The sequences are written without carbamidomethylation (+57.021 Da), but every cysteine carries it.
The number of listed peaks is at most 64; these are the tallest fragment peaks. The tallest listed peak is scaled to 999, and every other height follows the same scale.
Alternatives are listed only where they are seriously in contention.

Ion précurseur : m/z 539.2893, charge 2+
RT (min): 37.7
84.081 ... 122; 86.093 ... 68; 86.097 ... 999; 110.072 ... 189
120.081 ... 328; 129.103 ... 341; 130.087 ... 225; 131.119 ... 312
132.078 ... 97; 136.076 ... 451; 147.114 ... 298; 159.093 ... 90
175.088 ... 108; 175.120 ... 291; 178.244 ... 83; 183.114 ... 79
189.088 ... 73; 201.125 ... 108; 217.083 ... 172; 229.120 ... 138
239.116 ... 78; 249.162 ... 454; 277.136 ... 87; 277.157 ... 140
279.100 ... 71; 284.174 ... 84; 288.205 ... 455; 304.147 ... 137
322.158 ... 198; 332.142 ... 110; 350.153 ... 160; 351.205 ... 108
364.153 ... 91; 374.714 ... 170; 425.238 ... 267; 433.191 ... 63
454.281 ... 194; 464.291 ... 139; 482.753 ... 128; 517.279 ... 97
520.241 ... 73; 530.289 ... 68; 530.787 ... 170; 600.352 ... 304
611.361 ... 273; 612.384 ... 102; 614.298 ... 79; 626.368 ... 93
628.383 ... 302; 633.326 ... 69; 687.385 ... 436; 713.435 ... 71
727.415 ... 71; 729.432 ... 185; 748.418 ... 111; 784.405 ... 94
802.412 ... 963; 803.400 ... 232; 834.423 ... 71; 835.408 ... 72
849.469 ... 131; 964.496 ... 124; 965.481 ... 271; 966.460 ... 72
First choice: LDTHFLGFK
Match confidence: 99%
Mods: none
Calculated mass: 1076.5655 Da
Share of listed intensity explained: 37%
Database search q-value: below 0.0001
From protein: UDP-N-acetylglucosamine 1-carboxyvinyltransferase (murA, A0A2G9IGI1)
Location: 128-136
Protein's organism: Prevotella intermedia
Precursor neutral mass: 1076.564 Da
Residues the ladder does not order: none
Annotation:
y1 147.11
y3 351.21
y4 464.29
y5 611.36
y6 748.42
y6^2+ 374.71
y7 849.47
y7^2+ 425.24
y8 964.50
y8^2+ 482.75
b2 229.12
b5 614.30
b7 784.41
y1-H2O 129.10
y1-NH3 130.09
y2-NH3 277.16
a2 201.13
precursor-H2O^2+ 530.29
immonium K-NH3 84.08
immonium L/I 86.10
immonium H 110.07
immonium F 120.08

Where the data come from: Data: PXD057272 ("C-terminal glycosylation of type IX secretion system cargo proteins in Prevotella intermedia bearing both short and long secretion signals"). Species: Prevotella intermedia ATCC 25611 = DSM 20706. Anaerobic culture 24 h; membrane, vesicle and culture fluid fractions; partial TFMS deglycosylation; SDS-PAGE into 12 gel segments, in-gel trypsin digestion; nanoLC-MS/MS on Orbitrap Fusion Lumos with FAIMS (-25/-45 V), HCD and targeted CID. Recorded for this sample: strain: ATCC 25611; medium: brain-heart infusion and tryptic soy broth with hemin, vitamin K and cysteine; time: 24 h growth. Proteins were digested with trypsin. The mass spectrometer was Orbitrap Fusion Lumos.